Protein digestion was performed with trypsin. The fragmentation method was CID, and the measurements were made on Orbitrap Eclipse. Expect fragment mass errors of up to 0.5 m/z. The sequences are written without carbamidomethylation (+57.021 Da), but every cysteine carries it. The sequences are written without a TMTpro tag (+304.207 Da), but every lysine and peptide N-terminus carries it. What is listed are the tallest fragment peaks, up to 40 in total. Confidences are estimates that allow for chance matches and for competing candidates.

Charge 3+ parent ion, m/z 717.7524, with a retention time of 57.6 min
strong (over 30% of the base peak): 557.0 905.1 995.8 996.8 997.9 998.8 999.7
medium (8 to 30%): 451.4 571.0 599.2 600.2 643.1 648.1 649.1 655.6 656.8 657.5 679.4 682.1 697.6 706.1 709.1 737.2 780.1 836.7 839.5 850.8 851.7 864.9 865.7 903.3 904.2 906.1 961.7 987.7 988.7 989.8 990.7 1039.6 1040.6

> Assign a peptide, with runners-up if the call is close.
KLFDSICNNK 99%

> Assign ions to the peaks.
{"557.0": "b4^2+", "997.9": "b3", "1039.6": "y6", "656.8": "b6^2+", "839.5": "y4", "850.8": "b2", "451.4": "y1", "679.4": "y3", "1040.6": "y6 iso1", "737.2": "b7^2+", "648.1": "b6-18^2+"}